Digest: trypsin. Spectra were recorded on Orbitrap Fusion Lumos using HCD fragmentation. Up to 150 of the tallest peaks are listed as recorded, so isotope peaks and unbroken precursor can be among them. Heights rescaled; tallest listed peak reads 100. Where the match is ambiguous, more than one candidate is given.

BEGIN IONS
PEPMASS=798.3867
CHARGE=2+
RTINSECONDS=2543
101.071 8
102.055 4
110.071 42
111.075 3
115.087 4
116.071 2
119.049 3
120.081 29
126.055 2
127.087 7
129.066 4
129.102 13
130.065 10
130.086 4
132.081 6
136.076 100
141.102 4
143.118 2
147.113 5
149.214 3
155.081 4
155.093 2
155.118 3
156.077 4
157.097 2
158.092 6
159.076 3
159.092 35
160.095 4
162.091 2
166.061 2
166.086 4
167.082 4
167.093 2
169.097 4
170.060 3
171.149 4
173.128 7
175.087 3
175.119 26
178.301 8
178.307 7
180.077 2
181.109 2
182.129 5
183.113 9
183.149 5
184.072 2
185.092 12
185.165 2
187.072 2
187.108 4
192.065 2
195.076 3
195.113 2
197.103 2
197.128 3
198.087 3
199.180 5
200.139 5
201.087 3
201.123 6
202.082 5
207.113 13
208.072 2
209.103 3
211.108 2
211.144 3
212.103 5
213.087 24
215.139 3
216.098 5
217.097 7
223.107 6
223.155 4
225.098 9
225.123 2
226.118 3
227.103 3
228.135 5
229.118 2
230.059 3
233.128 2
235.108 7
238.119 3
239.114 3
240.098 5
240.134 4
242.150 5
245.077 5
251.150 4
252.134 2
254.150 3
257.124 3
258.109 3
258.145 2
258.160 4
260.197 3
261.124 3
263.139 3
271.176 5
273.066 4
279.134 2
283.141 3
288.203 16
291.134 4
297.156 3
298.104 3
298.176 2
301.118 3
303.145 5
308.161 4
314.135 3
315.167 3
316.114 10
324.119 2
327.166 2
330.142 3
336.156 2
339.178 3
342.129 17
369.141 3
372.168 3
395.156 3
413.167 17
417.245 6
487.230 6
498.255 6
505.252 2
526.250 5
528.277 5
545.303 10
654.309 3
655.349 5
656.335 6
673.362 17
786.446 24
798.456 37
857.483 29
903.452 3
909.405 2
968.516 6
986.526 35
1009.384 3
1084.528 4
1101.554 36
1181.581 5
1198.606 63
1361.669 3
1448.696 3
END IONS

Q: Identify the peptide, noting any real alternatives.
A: FSYPDEALQQELR (99%)

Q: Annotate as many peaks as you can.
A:
  101.07 immonium Q
  102.06 immonium E
  120.08 immonium F
  136.08 immonium Y
  158.09 y1-NH3
  175.12 y1
  185.09 internal-PD-CO
  201.09 internal-EA
  207.11 a2
  213.09 internal-PD
  217.10 b2-H2O
  233.13 internal-YP-CO
  235.11 b2
  240.10 internal-QE-H2O
  242.15 internal-LQ
  245.08 internal-DE
  257.12 internal-QQ
  258.11 internal-QE
  261.12 internal-YP
  271.18 y2-NH3
  288.20 y2
  298.10 internal-DEA-H2O
  316.11 internal-DEA
  324.12 internal-PDE-H2O
  342.13 internal-PDE
  413.17 internal-PDEA
  417.25 y3
  526.25 internal-PDEAL
  528.28 y4-NH3
  545.30 y4
  654.31 internal-PDEALQ
  655.35 y5-H2O
  656.34 y5-NH3
  673.36 y5
  786.45 y6
  857.48 y7
  968.52 y8-H2O
  986.53 y8
  1084.53 y9-NH3
  1101.55 y9
  1181.58 y10-NH3
  1198.61 y10
  1361.67 y11
  1448.70 y12

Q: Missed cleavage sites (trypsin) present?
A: No.